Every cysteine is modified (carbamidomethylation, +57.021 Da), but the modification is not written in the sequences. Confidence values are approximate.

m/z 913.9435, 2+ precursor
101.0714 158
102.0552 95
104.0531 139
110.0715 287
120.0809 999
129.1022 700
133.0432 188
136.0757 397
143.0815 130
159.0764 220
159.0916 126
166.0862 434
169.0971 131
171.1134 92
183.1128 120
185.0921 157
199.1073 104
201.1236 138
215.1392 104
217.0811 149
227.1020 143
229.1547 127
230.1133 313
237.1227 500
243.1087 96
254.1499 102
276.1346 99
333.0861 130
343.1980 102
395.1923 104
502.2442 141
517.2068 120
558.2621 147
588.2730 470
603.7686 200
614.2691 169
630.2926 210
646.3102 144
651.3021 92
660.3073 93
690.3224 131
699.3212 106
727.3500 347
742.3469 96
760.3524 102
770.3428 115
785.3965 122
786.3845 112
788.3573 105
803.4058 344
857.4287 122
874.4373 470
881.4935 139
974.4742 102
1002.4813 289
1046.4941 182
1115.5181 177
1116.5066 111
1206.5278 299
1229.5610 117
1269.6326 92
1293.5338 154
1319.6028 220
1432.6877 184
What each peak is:
- y1, 166.0862
- y2, 237.1227
- y4, 395.1923
- b4, 502.2442
- b6, 690.3224
- b7, 803.4058
- b8, 874.4373
- b10, 1046.4941
- b11, 1206.5278
- b11 2+, 603.7686
- b12, 1319.6028
- b12 2+, 660.3073
- b13, 1432.6877
- b7-H2O, 785.3965
- b7-NH3, 786.3845
- b12-H2O 2+, 651.3021
- internal SAA, 230.1133
- internal GDC, 333.0861
- internal TIAG, 343.1980
- immonium Q, 101.0714
- immonium M, 104.0531
- immonium F, 120.0809
- immonium C(cam), 133.0432
Call: KNQMSTIAGDCLLSAAF (99%)
Elemental formula: C77H127N21O26S2 | Calculated monoisotopic mass: 1825.8703 Da | Mass error: +1.2 ppm | Intensity explained: 45% | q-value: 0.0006 | Observed mass: 1825.872 Da

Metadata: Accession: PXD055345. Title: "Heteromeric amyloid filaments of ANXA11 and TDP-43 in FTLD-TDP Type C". Taxonomy: Homo sapiens. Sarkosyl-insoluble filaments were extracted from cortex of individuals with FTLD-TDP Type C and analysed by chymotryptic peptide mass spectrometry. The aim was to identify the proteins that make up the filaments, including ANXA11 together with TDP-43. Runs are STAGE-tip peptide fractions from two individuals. Conditions of this sample: material: prefrontal cortex, sarkosyl-insoluble filament extract; clinical group: FTLD-TDP type C; extract: sarkosyl-insoluble, chymotrypsin digest; fraction: 1. The protease used was chymotrypsin. MS2 spectra: HCD, acquired on Q Exactive Plus.